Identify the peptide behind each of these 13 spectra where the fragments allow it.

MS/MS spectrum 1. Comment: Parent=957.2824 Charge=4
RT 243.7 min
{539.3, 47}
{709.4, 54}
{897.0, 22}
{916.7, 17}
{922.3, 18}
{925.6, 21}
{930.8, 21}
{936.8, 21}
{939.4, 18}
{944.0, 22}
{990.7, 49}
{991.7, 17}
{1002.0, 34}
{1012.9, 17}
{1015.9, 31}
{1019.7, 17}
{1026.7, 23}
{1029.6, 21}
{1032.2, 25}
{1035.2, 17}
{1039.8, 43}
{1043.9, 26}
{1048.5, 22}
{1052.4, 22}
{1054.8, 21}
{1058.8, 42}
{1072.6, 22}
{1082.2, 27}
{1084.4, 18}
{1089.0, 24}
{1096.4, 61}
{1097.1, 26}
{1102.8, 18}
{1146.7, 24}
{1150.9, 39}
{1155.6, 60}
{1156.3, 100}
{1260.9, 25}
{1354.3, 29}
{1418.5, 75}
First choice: [+229.1629]-IFQWQNVDLPGGLHQLSFPLSVEPALGIYK[+229.1629] picked at isotope +1
Match confidence: low
Lower-ranked matches: none found
Assignments:
mz,ion
539.3,y2
709.4,y4
990.7,y7
1082.2,b17^2
1155.6,b18^2
1260.9,b20^2
1418.5,b23^2
1146.7,b18-18^2
1029.6,b6-17 or b16-18^2
991.7,y7 13C

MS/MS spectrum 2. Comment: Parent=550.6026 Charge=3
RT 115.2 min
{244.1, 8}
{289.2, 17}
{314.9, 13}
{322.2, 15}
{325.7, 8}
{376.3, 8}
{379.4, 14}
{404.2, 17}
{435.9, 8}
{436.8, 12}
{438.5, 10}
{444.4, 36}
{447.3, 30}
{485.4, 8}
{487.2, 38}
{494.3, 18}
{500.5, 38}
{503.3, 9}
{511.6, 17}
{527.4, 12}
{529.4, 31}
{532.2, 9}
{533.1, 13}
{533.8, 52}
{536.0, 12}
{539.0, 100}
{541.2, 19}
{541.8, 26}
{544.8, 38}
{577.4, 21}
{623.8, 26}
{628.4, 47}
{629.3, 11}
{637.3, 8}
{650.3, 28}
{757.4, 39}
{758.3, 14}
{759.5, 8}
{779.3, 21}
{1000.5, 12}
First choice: [+229.1629]-ADIVENQ[+0.9840]VM[+15.9949]DNR
Match confidence: low
Lower-ranked matches: [+229.1629]-ADIVEN[+0.9840]QVM[+15.9949]DNR - low
Assignments (best match):
mz,ion
289.2,y2
404.2,y3
650.3,y5
325.7,y5^2
779.3,y6
447.3,y7^2
511.6,y8^2
529.4,b3
628.4,b4
314.9,b4^2
757.4,b5
379.4,b5^2
1000.5,b7
500.5,b7^2
623.8,b9^2
544.8,parent-18^3
629.3,b4 13C
758.3,b5 13C

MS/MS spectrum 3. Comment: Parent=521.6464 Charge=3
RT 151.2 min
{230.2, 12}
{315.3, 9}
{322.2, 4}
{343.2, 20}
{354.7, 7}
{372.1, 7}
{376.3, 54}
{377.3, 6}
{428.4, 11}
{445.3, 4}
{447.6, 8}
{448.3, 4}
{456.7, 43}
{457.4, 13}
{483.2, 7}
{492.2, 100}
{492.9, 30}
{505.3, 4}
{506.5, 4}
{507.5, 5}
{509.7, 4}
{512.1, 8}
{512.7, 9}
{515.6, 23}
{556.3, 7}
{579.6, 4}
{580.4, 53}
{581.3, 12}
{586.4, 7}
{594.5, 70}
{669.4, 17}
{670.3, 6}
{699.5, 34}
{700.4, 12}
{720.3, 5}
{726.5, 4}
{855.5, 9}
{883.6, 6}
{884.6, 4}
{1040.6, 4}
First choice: [+229.1629]-NVLIGEGAGFK[+229.1629]
Match confidence: high
Lower-ranked matches: none found
Formula: C66[13C]8H121N15[15N]2O19 | Theoretical neutral mass: 1561.9234 Da | Precursor mass error: -3.8 ppm
Assignments:
mz,ion
376.3,y1
580.4,y3
556.3,b3
669.4,b4
726.5,b5
855.5,b6
428.4,b6^2
456.7,b7^2
492.2,b8^2
1040.6,b9
594.5,b10^2
505.3,y2-18
515.6,parent-18^3
377.3,y1 13C
581.3,y3 13C
670.3,b4 13C

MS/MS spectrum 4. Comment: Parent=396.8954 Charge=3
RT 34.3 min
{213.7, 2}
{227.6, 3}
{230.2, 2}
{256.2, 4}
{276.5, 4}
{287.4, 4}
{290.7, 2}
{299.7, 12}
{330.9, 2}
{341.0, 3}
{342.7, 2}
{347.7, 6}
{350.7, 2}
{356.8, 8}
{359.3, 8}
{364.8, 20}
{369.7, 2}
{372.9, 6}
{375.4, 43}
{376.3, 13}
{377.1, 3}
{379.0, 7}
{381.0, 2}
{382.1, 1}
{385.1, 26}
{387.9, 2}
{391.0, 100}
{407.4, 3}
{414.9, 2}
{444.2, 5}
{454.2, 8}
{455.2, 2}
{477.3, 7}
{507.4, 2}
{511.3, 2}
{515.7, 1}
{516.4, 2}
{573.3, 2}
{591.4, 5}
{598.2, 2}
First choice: [+229.1629]-SHGSNTK[+229.1629]
Match confidence: fairly high
Lower-ranked matches: none found
Formula: C44[13C]8H87N13[15N]2O16 | Theoretical neutral mass: 1187.6664 Da | Precursor mass error: -1.7 ppm
Assignments:
mz,ion
477.3,y2
591.4,y3
454.2,b2
299.7,b4^2
356.8,b5^2
407.4,b6^2
391.0,parent-18^3
455.2,b2 13C

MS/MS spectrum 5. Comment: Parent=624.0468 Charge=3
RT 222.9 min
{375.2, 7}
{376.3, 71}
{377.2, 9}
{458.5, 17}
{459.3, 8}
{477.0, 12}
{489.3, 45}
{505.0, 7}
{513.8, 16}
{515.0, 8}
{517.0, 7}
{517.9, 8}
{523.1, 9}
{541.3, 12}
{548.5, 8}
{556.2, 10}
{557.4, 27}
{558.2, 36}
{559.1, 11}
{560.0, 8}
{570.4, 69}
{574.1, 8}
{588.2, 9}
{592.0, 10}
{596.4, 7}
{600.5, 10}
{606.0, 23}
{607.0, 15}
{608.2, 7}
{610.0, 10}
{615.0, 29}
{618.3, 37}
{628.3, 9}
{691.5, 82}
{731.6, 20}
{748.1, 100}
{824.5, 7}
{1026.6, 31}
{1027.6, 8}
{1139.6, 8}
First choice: [+229.1629]-LN[+0.9840]VAPVSDIIEIK[+229.1629]
Match confidence: fairly high
Lower-ranked matches: none found
Formula: C80[13C]8H150N16[15N]2O25 | Theoretical neutral mass: 1869.1229 Da | Precursor mass error: -2.3 ppm
Assignments:
mz,ion
376.3,y1
489.3,y2
731.6,y4
557.4,b3
628.3,b4
824.5,b6
1026.6,b8
513.8,b8^2
1139.6,b9
570.4,b9^2
691.5,b11^2
748.1,b12^2
505.0,b8-18^2
600.5,y3-18 or a4
377.2,y1 13C
1027.6,b8 13C

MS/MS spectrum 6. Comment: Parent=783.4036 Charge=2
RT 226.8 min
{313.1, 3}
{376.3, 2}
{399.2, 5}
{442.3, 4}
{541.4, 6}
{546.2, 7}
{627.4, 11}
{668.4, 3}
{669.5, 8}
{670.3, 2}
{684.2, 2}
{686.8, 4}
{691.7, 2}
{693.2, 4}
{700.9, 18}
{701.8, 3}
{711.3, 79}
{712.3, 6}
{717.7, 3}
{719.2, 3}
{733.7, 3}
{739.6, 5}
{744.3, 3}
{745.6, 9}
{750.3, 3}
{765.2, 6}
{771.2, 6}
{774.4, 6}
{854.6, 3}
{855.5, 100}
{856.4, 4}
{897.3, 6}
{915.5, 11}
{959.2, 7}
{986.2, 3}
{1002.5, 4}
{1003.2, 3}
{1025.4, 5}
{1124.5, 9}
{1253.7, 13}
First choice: [+229.1629]-IVVQGEPGDEFF
Match confidence: high
Lower-ranked matches: none found
Formula: C70[13C]4H109N14[15N]O22 | Theoretical neutral mass: 1564.7976 Da | Precursor mass error: -3.2 ppm
Assignments:
mz,ion
313.1,y2
711.3,y6
897.3,y8
1025.4,y9
541.4,b3
669.5,b4
855.5,b6
1253.7,b10
693.2,y6-18
1124.5,y10 or b9
774.4,parent-18^2
670.3,b4 13C
712.3,y6 13C
856.4,b6 13C

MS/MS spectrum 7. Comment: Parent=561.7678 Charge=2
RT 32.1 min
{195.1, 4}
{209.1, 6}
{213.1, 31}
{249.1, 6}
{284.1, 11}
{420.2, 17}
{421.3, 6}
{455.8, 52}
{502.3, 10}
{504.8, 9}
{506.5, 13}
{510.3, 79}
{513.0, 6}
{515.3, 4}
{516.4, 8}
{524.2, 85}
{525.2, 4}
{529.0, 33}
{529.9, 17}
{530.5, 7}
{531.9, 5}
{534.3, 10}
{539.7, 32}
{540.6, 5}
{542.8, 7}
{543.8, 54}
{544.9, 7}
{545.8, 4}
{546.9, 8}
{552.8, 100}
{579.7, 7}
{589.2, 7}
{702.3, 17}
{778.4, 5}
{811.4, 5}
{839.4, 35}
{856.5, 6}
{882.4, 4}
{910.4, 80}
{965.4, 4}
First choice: [+229.1629]-GC[+57.0215]SPAHAHG
Match confidence: high
Lower-ranked matches: none found
Formula: C43[13C]4H72N15[15N]O14S | Theoretical neutral mass: 1121.5239 Da | Precursor mass error: -2.6 ppm
Assignments:
mz,ion
213.1,y2
284.1,y3
589.2,y6
534.3,b3
702.3,b5
839.4,b6
420.2,b6^2
910.4,b7
455.8,b7^2
524.2,b8^2
195.1,y2-18
811.4,a6
882.4,a7
552.8,parent-18^2

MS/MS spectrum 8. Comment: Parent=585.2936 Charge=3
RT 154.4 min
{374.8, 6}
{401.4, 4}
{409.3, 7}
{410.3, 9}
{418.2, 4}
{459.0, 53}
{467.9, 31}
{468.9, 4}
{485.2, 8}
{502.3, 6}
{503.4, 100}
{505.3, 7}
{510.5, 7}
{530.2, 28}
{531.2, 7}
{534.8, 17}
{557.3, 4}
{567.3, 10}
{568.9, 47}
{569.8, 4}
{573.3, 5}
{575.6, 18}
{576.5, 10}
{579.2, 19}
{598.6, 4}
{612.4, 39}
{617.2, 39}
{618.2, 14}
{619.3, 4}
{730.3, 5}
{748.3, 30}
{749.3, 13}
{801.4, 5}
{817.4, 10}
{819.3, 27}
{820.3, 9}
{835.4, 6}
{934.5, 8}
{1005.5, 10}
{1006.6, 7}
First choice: [+229.1629]-FLEESVAMSPEER picked at isotope +1
Match confidence: high
Lower-ranked matches: none found
Formula: C73[13C]4H122N17[15N]O26S | Theoretical neutral mass: 1751.8603 Da
Assignments:
mz,ion
530.2,y4
617.2,y5
819.3,y7
410.3,y7^2
835.4,b5
934.5,b6
467.9,b6^2
568.9,b8^2
612.4,b9^2
801.4,y7-18
817.4,b5-18
503.4,b7^2 or y9^2
748.3,y6 or b4
1005.5,b7 or y9
579.2,parent-18^3
531.2,y4 13C
618.2,y5 13C
820.3,y7 13C

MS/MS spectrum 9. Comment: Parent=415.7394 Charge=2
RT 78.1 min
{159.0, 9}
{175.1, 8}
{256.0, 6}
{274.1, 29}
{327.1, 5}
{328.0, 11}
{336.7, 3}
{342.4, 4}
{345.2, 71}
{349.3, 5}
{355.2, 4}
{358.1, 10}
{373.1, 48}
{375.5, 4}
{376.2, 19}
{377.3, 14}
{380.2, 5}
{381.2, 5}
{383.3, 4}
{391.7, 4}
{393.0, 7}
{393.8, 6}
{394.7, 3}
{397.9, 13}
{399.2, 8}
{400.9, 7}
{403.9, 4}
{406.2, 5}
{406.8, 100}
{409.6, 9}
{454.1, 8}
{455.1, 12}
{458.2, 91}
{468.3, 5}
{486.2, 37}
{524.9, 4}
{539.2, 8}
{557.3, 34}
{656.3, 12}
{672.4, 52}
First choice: ASDVLAVR
Match confidence: high
Lower-ranked matches: none found
Formula: C35H63N11O12 | Theoretical neutral mass: 829.4658 Da | Precursor mass error: -1.8 ppm
Assignments:
mz,ion
175.1,y1
345.2,y3
458.2,y4
557.3,y5
672.4,y6
336.7,y6^2
380.2,y7^2
159.0,b2
373.1,b4
486.2,b5
656.3,b7
327.1,y3-18
355.2,b4-18
468.3,b5-18
539.2,b6-18
274.1,b3 or y2
406.8,parent-18^2

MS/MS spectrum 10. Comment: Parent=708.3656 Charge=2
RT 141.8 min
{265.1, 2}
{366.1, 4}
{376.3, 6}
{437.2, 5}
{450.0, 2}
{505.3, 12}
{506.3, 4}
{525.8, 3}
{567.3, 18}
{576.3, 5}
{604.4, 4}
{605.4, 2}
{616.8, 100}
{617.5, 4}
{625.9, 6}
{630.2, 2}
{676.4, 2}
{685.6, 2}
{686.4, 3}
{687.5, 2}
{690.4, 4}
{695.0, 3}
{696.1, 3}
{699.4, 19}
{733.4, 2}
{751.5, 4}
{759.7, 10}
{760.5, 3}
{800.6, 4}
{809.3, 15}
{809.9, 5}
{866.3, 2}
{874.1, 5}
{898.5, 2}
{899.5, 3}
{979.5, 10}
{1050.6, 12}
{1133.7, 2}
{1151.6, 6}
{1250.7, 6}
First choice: [+229.1629]-YSSPTTIATVM[+15.9949]
Match confidence: high
Lower-ranked matches: none found
Formula: C59[13C]4H103N12[15N]O21S | Theoretical neutral mass: 1414.7217 Da | Precursor mass error: -3.5 ppm
Assignments:
mz,ion
265.1,y2
366.1,y3
437.2,y4
567.3,b3
866.3,b6
979.5,b7
1050.6,b8
1151.6,b9
1250.7,b10
1133.7,b9-18
699.4,parent-18^2

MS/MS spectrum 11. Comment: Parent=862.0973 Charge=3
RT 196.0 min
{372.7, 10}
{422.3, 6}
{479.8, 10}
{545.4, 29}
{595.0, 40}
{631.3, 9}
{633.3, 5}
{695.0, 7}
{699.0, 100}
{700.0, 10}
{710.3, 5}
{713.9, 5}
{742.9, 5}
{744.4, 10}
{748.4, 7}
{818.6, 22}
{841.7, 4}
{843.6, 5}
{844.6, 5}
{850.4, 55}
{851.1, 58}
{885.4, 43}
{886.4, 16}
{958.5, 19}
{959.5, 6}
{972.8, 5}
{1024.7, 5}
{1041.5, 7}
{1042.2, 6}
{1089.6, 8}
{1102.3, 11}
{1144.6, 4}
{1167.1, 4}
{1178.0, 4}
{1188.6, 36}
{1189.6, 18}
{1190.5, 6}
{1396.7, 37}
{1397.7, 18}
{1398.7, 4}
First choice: [+229.1629]-SGDAAIVDMVPGK[+229.1629]PM[+15.9949]C[+57.0215]VESF
Match confidence: fairly high
Lower-ranked matches: none found
Formula: C106[13C]8H184N24[15N]2O35S3 | Theoretical neutral mass: 2583.2789 Da | Precursor mass error: -3.4 ppm
Assignments:
mz,ion
885.4,y7
1396.7,y10
699.0,y10^2
748.4,y11^2
631.3,b5
744.4,b6
372.7,b6^2
843.6,b7
422.3,b7^2
958.5,b8
479.8,b8^2
1089.6,b9
545.4,b9^2
1188.6,b10
595.0,b10^2
850.4,b13^2
972.8,b15^2
1102.3,b17^2
841.7,b13-18^2
886.4,y7 13C
959.5,b8 13C
1189.6,b10 13C
1397.7,y10 13C

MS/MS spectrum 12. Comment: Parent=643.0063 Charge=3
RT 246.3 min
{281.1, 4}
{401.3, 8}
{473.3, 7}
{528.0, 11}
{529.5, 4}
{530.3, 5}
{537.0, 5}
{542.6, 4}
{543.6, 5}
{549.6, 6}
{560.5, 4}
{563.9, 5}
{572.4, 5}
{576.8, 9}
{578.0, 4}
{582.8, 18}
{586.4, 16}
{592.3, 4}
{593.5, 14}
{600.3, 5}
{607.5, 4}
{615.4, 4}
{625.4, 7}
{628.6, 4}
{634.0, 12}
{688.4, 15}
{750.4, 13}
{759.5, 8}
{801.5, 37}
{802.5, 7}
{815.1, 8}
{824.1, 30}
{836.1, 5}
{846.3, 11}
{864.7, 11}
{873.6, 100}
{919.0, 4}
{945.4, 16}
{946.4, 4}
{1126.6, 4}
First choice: [+229.1629]-IITMLPSSMNSIEVY
Match confidence: low
Lower-ranked matches: none found
Assignments:
mz,ion
281.1,y2
1126.6,y10
688.4,b4
801.5,b5
401.3,b5^2
537.0,b8^2
759.5,b12^2
824.1,b13^2
873.6,b14^2
592.3,y5-18
528.0,b8-18^2
593.5,b9-18^2
750.4,b12-18^2
815.1,b13-18^2
864.7,b14-18^2
529.5,a3
802.5,b5 13C

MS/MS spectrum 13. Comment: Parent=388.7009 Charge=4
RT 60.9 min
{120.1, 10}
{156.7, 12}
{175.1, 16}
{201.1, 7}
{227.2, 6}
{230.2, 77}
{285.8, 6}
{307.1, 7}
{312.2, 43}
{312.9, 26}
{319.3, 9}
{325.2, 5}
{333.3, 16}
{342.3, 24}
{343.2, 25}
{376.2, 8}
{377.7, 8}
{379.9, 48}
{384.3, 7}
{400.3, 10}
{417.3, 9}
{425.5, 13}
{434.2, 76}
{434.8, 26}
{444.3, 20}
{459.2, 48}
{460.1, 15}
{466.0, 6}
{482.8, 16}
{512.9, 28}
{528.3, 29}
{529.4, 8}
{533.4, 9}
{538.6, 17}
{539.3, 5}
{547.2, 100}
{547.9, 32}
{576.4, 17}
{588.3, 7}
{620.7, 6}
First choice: [+229.1629]-VAQHDSPEFHR
Match confidence: high
Lower-ranked matches: none found
Formula: C65[13C]4H103N20[15N]O20 | Theoretical neutral mass: 1550.7793 Da | Precursor mass error: -3.1 ppm
Assignments:
mz,ion
175.1,y1
312.2,y2
156.7,y2^2
459.2,y3
230.2,y3^2
588.3,y4
343.2,y5^2
444.3,y7^2
512.9,y8^2
342.3,y8^3
400.3,b2
528.3,b3
333.3,b4^2
434.2,b6^2
482.8,b7^2
547.2,b8^2
620.7,b9^2
377.7,y6-18^2
384.3,parent-18^4
120.1,F immonium
460.1,y3 13C
529.4,b3 13C

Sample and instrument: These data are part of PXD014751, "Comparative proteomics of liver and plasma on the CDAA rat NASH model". In terms of species, the sample is from Rattus norvegicus. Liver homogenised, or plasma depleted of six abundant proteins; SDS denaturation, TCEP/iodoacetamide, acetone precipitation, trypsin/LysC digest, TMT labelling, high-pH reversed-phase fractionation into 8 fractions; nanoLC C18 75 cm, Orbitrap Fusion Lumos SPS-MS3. Sample details: strain: Han Wistar (RjHan:WI); time: 12 weeks on diet; diet: CDAA and CSAA animals mixed in one TMT plex. Proteins were proteolysed with trypsin. Recorded with CID fragmentation (instrument: Orbitrap Fusion Lumos). MS2 resolution: low (0.5 m/z tolerance).